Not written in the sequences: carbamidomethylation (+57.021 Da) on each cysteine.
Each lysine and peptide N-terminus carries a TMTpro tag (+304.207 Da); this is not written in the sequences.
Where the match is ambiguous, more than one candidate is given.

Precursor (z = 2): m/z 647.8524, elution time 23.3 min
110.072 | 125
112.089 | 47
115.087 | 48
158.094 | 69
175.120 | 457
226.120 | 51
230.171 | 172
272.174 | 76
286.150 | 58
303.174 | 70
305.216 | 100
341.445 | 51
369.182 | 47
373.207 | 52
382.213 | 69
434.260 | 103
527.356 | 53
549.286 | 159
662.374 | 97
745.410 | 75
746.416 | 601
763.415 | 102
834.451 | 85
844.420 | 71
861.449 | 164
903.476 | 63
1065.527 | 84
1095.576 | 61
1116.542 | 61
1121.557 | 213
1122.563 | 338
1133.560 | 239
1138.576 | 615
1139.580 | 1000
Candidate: EDLTASAQR
Assignment confidence: near certain
Competing matches: none found
Modifications: only the fixed ones | Chemical formula: C47[13C]7H92N14[15N]2O20 | Theoretical neutral mass: 1293.6849 Da | Mass error: +4.1 ppm | Intensity explained: 42% | Bonds covered: 7 of 8 | Protein: Zinc finger RNA binding protein 2 (Zfr2, E9Q5M4) | Residues: 807-815 | Protein's organism: Mus musculus | Neutral mass: 1293.690 Da
Identified fragments:
Imm-R-17 112.089
y1-17 158.094
y1 175.120
y2-17 286.150
y2 303.174
intact tag 305.216
int(LTAS) 373.207
b1 434.260
b2 549.286
b3 662.374
b4-18 745.410
y7 746.416
b4 763.415
b5 834.451
y8-17 844.420
y8 861.449
b6-18 903.476

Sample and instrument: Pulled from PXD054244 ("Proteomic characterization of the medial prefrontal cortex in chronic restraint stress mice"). Source organism: Mus musculus. Peptides were generated by digestion with trypsin. MS/MS acquired on Orbitrap Fusion Lumos.